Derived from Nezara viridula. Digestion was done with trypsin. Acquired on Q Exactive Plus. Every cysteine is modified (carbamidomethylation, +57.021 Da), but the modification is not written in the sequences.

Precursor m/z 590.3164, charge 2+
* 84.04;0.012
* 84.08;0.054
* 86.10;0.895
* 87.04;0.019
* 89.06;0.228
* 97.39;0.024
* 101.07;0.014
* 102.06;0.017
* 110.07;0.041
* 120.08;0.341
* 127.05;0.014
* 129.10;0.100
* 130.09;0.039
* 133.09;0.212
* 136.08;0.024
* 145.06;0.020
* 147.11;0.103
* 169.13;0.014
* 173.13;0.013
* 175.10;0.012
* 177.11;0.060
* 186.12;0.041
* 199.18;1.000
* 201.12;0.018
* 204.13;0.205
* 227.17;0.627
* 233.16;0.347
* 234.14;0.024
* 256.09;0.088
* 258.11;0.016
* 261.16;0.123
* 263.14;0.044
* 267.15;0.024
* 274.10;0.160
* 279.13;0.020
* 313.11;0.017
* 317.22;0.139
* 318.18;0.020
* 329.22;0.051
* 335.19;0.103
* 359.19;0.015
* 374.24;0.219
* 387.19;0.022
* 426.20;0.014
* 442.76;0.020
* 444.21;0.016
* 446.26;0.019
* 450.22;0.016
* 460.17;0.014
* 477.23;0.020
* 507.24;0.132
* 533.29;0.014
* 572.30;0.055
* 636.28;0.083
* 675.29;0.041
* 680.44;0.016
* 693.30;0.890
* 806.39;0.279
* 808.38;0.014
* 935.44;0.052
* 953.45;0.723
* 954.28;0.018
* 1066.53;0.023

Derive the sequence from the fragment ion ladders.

The 2+ precursor ion, m/z 590.3164, has neutral mass 1178.618 Da.

The y-ion series, read from the C-terminus, with a start of 19.018 (water plus a proton):
y1 147.11: +128.09 = K
y2 234.14: +87.03 = S
y3 335.19: +101.05 = T
y4 450.22: +115.03 = D
y5 507.24: +57.02 = G
y6 636.28: +129.04 = E
y7 693.30: +57.02 = G
y8 806.39: +113.09 = L/I
y9 953.45: +147.06 = F
y10 1066.53: +113.08 = L/I
The last y ion falls 113.10 short of MH+, which corresponds to L/I

The b series is read from the N-terminus and starts from a proton (1.007):
b2 227.17: +226.16 = tentatively L/I + L/I
b3 374.24: +147.07 = F

For the matched peptide, LIFIGEGDTSK, the calculated mass is 1178.618 Da. The ladders do not distinguish L from I.

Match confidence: 99%
Fragment annotation: 84.04: immonium E-H2O, 84.08: immonium K-NH3, 86.10: immonium L/I, 102.06: immonium E, 120.08: immonium F, 129.10: y1-H2O, 130.09: y1-NH3, 147.11: y1, 199.18: a2, 227.17: b2, 233.16: internal-IF-CO, 234.14: y2, 256.09: internal-GDT-H2O, 261.16: internal-IF, 274.10: internal-GDT, 318.18: internal-FIG, 335.19: y3, 374.24: b3, 450.22: y4, 477.23: y9++, 507.24: y5, 636.28: y6, 675.29: y7-H2O, 693.30: y7, 806.39: y8, 935.44: y9-H2O, 953.45: y9, 1066.53: y10